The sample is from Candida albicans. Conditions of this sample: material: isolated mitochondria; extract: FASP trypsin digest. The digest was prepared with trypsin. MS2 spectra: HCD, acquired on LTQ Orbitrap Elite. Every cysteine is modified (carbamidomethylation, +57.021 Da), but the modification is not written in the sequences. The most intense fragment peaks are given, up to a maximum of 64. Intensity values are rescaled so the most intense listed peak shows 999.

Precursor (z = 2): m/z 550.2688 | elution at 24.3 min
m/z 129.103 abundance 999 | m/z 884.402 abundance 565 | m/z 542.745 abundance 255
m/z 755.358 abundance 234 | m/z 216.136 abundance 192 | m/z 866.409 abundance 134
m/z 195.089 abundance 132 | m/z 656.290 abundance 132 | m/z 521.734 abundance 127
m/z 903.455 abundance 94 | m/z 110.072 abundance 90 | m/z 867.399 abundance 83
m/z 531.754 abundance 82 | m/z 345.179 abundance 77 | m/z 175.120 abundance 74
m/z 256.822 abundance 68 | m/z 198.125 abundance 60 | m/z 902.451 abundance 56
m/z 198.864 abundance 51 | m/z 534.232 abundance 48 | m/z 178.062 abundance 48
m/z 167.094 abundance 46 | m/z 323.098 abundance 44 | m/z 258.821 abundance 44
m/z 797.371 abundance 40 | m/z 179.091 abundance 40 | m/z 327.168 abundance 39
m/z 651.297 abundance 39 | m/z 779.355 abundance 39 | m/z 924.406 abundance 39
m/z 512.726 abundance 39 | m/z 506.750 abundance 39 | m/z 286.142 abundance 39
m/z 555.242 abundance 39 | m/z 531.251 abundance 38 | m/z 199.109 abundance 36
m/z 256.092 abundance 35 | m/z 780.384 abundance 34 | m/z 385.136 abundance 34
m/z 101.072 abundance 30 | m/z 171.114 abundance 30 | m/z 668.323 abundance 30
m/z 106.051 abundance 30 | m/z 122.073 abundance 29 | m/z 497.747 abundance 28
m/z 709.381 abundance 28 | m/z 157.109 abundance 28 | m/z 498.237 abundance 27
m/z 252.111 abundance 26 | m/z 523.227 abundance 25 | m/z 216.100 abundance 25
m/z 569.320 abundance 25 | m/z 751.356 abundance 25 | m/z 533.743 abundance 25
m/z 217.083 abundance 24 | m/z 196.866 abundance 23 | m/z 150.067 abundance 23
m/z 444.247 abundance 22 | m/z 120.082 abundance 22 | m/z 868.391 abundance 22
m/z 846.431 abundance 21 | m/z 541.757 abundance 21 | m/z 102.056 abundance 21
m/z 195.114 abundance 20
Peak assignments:
m/z 106.051: y1
m/z 385.136: y3
m/z 555.242: y5
m/z 656.290: y6
m/z 755.358: y7
m/z 884.402: y8
m/z 506.750: y9²⁺
m/z 216.136: b2
m/z 345.179: b3
m/z 444.247: b4
m/z 497.747: b9²⁺
m/z 216.100: y2-H2O
m/z 217.083: y2-NH3
m/z 498.237: y9-NH3²⁺
m/z 198.125: b2-H2O
m/z 199.109: b2-NH3
m/z 327.168: b3-H2O
m/z 541.757: precursor-NH3²⁺
m/z 101.072: Q immonium
m/z 102.056: E immonium
What it could be: {"SKEVTAVEQS plus a sodium ion in place of a proton (+21.982 Da), site not determined": "90%"}
Protein's organism: Candida albicans